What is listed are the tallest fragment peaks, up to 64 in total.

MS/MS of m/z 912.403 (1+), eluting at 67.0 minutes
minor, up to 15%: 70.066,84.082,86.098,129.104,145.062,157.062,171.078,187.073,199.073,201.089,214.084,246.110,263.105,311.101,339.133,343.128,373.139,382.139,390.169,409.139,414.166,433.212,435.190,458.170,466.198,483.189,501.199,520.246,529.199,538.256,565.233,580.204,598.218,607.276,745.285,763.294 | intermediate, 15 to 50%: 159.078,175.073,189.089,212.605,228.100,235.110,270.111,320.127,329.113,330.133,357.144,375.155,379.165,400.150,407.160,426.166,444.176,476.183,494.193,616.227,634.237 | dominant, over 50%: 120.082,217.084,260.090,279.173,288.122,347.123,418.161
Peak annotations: 86.098 [imm L/I] | 120.082 [imm F] | 145.062 [internal-SG] | 157.062 [internal-SS-H2O] | 159.078 [internal-AS] | 175.073 [internal-SS] | 189.089 [a2] | 201.089 [internal-EA] | 217.084 [b2] | 228.100 [internal-ASS-H2O] | 235.110 [internal-DF-CO] | 246.110 [internal-ASS] | 260.090 [internal-SGD] | 263.105 [internal-DF] | 279.173 [y2] | 288.122 [b3] | 320.127 [internal-GDF] | 347.123 [internal-SSGD] | 357.144 [b4-H2O] | 375.155 [b4] | 407.160 [internal-SGDF] | 433.212 [y4-H2O] | 444.176 [b5-H2O] | 501.199 [b6-H2O] | 520.246 [y5-H2O] | 538.256 [y5] | 607.276 [y6-H2O] | 616.227 [b7-H2O] | 634.237 [b7] | 763.294 [b8-H2O]
Peptide call: SEASSGDFL
Match confidence: 0.99
Mods: none; Formula: C38H57N9O17; Calculated monoisotopic mass: 911.3872 Da; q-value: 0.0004; From protein: Jupiter microtubule associated homolog 1 (JPT1, Q9UK76); Measured neutral mass: 911.396 Da; Stretches of unproven order: S1-E2, S5-D7, F8-L9

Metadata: Derived from Homo sapiens. Recorded for this sample: strain: HAP1; material: cultured cells; extract: HLA class I immunopeptides (W6/32 immunoprecipitation). Sample preparation did not include digestion with a protease. These are HCD spectra acquired on Q Exactive HF.